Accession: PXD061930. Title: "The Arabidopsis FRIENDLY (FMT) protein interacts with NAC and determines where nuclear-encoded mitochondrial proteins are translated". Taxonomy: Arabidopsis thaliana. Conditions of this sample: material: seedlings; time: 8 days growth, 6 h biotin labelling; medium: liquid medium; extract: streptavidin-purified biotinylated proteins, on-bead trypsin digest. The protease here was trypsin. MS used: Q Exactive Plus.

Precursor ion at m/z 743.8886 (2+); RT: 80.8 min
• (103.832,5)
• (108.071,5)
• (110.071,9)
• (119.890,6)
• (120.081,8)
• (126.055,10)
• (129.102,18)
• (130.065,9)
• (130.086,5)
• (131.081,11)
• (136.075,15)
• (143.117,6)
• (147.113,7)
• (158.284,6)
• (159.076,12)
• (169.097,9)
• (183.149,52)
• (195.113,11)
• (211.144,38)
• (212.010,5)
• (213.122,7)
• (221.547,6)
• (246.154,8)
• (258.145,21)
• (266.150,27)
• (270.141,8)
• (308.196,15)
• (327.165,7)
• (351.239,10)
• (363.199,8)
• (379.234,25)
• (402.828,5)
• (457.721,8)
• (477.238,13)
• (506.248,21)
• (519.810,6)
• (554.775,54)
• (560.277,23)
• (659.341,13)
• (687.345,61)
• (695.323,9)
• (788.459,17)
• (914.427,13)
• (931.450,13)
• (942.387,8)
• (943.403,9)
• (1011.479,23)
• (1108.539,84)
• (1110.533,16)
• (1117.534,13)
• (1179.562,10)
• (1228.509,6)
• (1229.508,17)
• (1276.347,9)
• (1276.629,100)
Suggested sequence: LPPAPPPTGSAYRY [90%]
Mods: none; Chemical formula: C70H103N17O19; Matched intensity: 65%; Order not fixed by the main ion series: P7-Y14
Interpreted peaks: int. TG-CO (131.081) | imm Y (136.075) | int. TG (159.076) | int. PA (169.097) | a2 (183.149) | int. PP (195.113) | b2 (211.144) | int. PPA (266.150) | b3 (308.196) | a4 (351.239) | int. PPAP (363.199) | b4 (379.234) | y8 2+ (457.721) | y9 2+ (506.248) | y10 2+ (554.775) | y13 2+ (687.345) | y8 (914.427) | y9 (1011.479) | y10 (1108.539) | y11 (1179.562) | y12 (1276.629)